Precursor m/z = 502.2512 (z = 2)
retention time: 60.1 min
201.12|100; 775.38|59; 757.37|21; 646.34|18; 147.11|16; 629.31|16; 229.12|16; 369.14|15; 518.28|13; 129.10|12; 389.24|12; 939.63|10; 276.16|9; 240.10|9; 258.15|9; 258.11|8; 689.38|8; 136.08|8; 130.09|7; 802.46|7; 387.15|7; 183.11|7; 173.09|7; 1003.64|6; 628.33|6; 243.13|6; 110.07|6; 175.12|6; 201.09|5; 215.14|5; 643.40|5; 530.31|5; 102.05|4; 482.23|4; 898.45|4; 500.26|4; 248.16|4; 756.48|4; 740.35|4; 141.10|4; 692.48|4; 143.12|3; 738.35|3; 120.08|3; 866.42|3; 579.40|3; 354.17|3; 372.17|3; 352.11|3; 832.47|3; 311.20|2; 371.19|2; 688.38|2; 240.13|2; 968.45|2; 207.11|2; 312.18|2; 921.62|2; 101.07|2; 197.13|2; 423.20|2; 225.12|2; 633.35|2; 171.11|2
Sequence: DLEQELEK (near certain)
PTMs: none
Theoretical neutral mass: 1002.4870 Da
Precursor error: +0.9 ppm
Matched intensity: 70%
Bond coverage: 6 of 7
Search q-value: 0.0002
Precursor neutral mass: 1002.488 Da
Residues whose order the peaks leave open: D1-L2
Fragment annotation: 101.07 = imm Q | 102.05 = imm E | 129.10 = y1-H2O | 130.09 = y1-NH3 | 147.11 = y1 | 201.12 = a2 | 215.14 = int LE-CO | 225.12 = int LE-H2O | 229.12 = b2 | 240.10 = int EQ-H2O | 243.13 = int LE | 258.11 = int EQ | 258.15 = y2-H2O | 276.16 = y2 | 369.14 = int EQE-H2O | 371.19 = int LEQ | 387.15 = int EQE | 389.24 = y3 | 518.28 = y4 | 628.33 = y5-H2O | 629.31 = y5-NH3 | 646.34 = y5 | 757.37 = y6-H2O | 775.38 = y6

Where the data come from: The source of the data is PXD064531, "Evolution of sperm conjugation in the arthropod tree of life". Sample conditions: organism: Cuerna striata; material: spermatostyles (pooled from several males); extract: SDS-PAGE gel slice, in-gel tryptic digest; fraction: gel slice 2. The protein sample was treated with trypsin for digestion. Acquisition was done on Orbitrap Fusion Lumos.